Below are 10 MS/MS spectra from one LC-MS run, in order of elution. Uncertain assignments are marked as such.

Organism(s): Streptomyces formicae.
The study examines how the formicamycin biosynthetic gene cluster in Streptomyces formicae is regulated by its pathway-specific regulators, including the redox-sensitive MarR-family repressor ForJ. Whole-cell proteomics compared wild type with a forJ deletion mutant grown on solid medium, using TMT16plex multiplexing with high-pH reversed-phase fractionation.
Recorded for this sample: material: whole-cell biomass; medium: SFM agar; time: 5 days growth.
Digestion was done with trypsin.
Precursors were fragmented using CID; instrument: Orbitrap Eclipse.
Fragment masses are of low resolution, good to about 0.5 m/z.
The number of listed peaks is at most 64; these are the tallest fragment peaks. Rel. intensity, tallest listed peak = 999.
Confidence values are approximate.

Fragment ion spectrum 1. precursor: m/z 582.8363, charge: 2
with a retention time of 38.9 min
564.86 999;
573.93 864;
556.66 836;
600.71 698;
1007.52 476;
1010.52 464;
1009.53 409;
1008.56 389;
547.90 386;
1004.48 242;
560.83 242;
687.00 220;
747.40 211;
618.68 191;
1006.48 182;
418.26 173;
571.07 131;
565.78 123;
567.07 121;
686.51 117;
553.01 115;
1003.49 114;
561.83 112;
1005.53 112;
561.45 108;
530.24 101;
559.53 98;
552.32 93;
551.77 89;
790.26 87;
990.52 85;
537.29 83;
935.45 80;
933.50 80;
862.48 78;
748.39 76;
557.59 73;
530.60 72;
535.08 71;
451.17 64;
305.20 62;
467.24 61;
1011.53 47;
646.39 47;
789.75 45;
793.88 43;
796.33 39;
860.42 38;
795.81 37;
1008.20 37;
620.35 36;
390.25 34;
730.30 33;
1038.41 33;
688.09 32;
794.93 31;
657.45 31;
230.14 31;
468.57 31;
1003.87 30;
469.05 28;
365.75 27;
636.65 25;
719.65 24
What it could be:
1. [TMTpro]-LTTQNAGR	90%
Theoretical neutral mass: 1163.6583 Da
Observed mass: 1163.658 Da
Ion assignments:
- a1, 390.25
- b1, 418.26
- parent-H2O^2+, 573.93
- b3, 620.35
- y6, 646.39
- y7, 747.40
- b5, 862.48
- b6, 933.50
- b7, 990.52

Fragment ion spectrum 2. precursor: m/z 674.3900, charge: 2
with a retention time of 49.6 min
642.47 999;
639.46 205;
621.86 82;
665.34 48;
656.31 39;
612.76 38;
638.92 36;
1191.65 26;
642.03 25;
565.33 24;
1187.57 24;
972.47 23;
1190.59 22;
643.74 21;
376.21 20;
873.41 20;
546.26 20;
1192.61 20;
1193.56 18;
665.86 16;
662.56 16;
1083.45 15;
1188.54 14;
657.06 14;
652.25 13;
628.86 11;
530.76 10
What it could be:
1. [TMTpro]-AVAPM[Oxidation]AQALR	65%
Observed mass: 1346.765 Da
Ion assignments:
- b1, 376.21
- b3, 546.26
- parent-H2O^2+, 665.34
- y8, 873.41

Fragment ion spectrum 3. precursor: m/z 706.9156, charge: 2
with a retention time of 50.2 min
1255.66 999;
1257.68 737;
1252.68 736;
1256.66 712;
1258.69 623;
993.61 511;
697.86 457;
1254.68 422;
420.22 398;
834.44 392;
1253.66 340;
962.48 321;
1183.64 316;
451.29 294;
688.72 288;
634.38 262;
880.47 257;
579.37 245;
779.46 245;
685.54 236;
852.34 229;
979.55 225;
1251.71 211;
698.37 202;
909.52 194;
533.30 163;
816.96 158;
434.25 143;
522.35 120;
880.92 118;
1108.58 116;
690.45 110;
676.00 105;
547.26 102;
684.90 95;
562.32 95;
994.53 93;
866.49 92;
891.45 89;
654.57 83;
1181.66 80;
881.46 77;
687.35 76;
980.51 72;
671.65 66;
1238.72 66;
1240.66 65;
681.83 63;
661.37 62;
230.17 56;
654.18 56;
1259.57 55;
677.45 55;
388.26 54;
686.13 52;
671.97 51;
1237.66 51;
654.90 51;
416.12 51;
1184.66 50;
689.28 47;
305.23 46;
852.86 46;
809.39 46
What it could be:
1. [TMTpro]-ELGGTEAK[TMTpro]	75%
2. [TMTpro]-DLTAEQK[TMTpro]	10%
Observed mass: 1411.817 Da
Ion assignments (best match):
- b1, 434.25
- y1, 451.29
- y2, 522.35
- b2, 547.26
- y3-NH3, 634.38
- b4, 661.37
- parent-H2O^2+, 697.86
- y5, 809.39
- y6, 866.49
- b6, 891.45
- b7, 962.48
- y7, 979.55
- y7 13C, 980.51

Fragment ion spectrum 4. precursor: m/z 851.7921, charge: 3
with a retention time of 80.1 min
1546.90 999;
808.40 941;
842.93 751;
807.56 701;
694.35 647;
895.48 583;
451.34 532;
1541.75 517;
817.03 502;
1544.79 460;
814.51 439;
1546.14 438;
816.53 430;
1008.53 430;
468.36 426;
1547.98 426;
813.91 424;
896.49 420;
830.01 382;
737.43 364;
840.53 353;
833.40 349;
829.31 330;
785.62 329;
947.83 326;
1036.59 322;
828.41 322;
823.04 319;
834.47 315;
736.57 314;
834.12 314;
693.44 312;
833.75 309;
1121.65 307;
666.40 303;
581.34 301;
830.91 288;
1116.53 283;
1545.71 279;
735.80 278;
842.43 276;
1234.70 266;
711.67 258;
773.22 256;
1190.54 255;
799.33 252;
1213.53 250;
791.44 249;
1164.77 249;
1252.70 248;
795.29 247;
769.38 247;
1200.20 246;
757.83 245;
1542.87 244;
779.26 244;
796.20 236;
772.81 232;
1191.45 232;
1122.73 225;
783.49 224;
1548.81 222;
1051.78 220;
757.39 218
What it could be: no peptide assigned
Observed mass: 2552.354 Da

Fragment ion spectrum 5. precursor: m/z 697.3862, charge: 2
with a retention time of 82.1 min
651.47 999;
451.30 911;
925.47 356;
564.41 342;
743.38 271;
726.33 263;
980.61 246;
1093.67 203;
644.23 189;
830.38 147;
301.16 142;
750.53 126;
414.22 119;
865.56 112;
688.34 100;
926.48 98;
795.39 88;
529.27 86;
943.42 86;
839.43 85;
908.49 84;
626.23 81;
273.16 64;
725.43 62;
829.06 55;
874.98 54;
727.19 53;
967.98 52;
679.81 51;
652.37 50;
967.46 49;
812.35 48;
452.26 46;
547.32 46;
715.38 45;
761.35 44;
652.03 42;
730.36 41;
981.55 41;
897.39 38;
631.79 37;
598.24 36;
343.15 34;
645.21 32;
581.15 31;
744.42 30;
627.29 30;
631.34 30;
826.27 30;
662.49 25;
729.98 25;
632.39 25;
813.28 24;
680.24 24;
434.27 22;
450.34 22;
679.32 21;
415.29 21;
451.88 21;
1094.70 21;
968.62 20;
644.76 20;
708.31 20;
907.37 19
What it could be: no confident match
Observed mass: 1392.758 Da

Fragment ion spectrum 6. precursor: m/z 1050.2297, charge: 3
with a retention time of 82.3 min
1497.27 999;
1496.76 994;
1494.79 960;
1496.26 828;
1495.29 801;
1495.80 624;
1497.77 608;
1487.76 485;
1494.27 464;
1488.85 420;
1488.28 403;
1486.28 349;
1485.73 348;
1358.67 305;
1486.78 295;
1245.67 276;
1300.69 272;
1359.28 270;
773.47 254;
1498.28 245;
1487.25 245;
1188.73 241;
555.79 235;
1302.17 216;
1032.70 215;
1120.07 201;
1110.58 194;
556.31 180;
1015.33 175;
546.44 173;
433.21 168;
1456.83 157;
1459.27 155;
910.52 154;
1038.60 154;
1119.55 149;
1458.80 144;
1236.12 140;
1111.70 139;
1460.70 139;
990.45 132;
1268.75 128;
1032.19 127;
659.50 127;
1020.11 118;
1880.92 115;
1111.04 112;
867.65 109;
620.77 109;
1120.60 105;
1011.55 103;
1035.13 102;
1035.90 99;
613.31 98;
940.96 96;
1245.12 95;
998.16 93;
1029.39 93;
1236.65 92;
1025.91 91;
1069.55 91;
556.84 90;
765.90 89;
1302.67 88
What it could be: unidentified
Observed mass: 3147.667 Da

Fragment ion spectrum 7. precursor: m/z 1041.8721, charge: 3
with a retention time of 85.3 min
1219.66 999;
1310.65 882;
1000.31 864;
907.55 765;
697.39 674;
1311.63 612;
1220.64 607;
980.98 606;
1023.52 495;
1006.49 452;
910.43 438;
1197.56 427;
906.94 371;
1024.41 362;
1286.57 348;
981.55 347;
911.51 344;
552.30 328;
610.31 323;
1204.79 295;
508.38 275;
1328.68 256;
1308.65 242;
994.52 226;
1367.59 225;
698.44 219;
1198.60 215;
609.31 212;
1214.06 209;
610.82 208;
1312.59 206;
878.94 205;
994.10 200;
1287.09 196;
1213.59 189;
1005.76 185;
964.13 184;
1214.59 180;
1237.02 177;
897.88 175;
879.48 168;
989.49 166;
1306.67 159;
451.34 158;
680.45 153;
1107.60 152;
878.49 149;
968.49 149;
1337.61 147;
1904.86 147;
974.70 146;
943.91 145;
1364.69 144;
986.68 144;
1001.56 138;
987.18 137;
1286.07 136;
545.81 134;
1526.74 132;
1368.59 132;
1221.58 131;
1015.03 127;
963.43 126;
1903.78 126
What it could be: unidentified
Observed mass: 3122.594 Da

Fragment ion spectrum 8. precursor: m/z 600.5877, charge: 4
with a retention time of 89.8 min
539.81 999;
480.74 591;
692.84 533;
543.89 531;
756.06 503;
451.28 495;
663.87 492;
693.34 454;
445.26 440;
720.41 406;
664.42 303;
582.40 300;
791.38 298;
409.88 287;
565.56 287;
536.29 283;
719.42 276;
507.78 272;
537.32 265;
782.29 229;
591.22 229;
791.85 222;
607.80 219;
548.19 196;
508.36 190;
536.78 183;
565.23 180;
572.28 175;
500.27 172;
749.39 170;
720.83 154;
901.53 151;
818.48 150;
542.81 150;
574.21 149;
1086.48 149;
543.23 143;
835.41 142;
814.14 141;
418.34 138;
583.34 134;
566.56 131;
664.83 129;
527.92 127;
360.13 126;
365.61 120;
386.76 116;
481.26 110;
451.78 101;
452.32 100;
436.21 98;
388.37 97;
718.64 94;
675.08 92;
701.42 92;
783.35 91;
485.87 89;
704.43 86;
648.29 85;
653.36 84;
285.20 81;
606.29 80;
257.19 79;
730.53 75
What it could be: unknown
Observed mass: 2398.322 Da

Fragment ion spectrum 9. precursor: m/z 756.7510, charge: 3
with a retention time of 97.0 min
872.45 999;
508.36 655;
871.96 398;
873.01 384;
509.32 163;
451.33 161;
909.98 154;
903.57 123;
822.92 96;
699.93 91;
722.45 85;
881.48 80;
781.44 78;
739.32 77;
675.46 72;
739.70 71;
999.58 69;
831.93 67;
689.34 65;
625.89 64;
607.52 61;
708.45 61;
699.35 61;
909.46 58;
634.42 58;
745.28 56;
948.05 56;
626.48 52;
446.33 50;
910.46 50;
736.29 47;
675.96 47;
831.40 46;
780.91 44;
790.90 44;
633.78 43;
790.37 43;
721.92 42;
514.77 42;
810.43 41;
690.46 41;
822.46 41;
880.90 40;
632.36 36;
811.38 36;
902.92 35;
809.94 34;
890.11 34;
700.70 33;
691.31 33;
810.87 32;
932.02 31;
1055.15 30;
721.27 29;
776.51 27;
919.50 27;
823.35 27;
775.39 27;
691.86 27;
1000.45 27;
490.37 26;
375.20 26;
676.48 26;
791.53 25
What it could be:
1. [TMTpro]-EPDFVSASFLYTVGK[TMTpro]	90%
Theoretical neutral mass: 2267.2335 Da
Observed mass: 2267.231 Da
Ion assignments:
- y1, 451.33
- y2, 508.36
- y2 13C, 509.32
- y3, 607.52
- y4, 708.45
- b4-H2O, 775.39
- b13-H2O^2+, 872.45

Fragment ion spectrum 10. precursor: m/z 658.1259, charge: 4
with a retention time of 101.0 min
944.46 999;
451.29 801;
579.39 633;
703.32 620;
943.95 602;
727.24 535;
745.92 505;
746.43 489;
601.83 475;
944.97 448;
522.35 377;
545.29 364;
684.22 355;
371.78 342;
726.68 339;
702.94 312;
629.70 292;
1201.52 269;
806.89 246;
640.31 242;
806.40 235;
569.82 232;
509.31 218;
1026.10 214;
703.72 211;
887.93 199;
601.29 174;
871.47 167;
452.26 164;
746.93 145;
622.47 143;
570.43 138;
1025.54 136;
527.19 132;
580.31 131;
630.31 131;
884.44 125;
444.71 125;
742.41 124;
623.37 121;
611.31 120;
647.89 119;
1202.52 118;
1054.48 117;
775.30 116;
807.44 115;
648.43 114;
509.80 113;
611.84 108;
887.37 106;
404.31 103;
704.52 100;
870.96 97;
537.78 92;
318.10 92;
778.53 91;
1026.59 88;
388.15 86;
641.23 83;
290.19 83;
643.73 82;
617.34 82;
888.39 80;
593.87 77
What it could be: not identified
Observed mass: 2628.474 Da